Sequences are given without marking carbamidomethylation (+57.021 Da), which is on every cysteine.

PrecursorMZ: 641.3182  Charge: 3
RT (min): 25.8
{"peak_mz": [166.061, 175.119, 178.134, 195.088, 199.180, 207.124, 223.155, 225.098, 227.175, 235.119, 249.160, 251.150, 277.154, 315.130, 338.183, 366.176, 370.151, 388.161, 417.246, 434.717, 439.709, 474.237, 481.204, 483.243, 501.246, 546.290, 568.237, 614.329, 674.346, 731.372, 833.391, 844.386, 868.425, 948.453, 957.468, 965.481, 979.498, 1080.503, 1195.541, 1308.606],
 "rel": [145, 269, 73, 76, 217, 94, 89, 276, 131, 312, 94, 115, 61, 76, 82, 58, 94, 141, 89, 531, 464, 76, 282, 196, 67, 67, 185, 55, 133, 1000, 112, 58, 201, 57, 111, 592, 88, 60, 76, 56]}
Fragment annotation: 731.372 y6, 965.481 y8, 434.717 y7++, 235.119 internal PH, 481.204 internal HLDD, 225.098 internal SH, 175.119 y1, 199.180 a2, 868.425 y7, 483.243 y8++, 388.161 internal YSH, 674.346 y5, 227.175 b2, 251.150 internal HL, 957.468 b8, 370.151 internal YSH-H2O, 207.124 internal PH-CO, 249.160 internal LY-CO, 417.246 y3, 223.155 internal HL-CO, 338.183 internal SHL, 474.237 y8-H2O++, 1195.541 y10, 195.088 internal HG, 315.130 internal GQE, 546.290 y4, 501.246 internal LYSH, 277.154 internal LY, 1080.503 y9, 366.176 internal HLD, 948.453 y8-NH3, 1308.606 y11, 614.329 b5
Shortlist:
  ILYSHLDDPHGQEIER (prob. 0.99)
Modified residues: none
Formula: C84H128N24O28
Precursor mass error: -0.1 ppm
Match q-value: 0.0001
Protein: Aconitate hydratase, mitochondrial (MMYC01_203991, A0A175W3J0)
Location: 75-90
Protein's organism: Madurella mycetomatis
Measured neutral mass: 1920.933 Da

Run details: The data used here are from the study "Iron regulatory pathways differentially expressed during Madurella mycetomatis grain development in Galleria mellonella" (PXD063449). Species: Madurella mycetomatis. Sample details: strain: MM55; material: mycelia; treatment: iron limitation; time: 7 days; medium: iron-deplete yeast nitrogen base with glucose and glutamine, pH 6.5; extract: SDS lysate, FASP tryptic digest. The peptides come from proteins digested with trypsin. Instrument: Q Exactive, HCD.